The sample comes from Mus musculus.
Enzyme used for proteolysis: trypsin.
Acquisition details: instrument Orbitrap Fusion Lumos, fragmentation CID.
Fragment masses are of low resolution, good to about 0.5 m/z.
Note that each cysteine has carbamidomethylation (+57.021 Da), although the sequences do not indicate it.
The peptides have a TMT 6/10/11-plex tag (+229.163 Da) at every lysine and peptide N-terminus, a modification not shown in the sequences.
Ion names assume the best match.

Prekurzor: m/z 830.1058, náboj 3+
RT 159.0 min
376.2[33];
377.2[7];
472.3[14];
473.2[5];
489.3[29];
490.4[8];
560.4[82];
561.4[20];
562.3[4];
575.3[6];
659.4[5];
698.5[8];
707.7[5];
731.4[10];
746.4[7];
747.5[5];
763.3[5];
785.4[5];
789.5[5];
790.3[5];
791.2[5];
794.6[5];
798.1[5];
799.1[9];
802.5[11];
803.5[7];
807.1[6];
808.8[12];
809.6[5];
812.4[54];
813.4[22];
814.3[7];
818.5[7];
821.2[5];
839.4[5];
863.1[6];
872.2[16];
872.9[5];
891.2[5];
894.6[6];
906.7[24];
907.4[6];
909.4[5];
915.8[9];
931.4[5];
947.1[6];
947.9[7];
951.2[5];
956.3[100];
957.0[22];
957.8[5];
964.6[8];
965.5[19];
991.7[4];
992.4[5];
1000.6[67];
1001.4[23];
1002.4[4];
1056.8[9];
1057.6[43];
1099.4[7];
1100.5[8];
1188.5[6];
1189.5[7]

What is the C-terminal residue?
K, that is, lysine.

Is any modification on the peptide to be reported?
Yes. Modification list: oxidation on M13.

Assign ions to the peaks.
* 376.2 = y1
* 489.3 = y2
* 560.4 = y3
* 659.4 = y4
* 746.4 = y5
* 964.6 = y7
* 472.3 = b2
* 812.4 = b5
* 909.4 = b6
* 872.2 = b13^2
* 915.8 = b14^2
* 1000.6 = b16^2
* 1056.8 = b17^2
* 906.7 = b14-18^2
* 956.3 = b15-18^2
* 377.2 = y1 isotope
* 473.2 = b2 isotope
* 490.4 = y2 isotope
* 561.4 = y3 isotope
* 813.4 = b5 isotope

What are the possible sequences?
LEPENPPPYEEAM(+15.99)SVALK [firm]

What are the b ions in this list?
b2, b5, b6, b13, b14, b16 and b17.

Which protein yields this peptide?
Reticulon-4 (Rtn4, Q99P72), residues 630 to 647.

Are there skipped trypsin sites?
It has none.

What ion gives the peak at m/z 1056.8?
m/z 1056.8 is due to b17^2, that is, the first 17 residues (LEPENPPPYEEAMSVAL), charge 2+.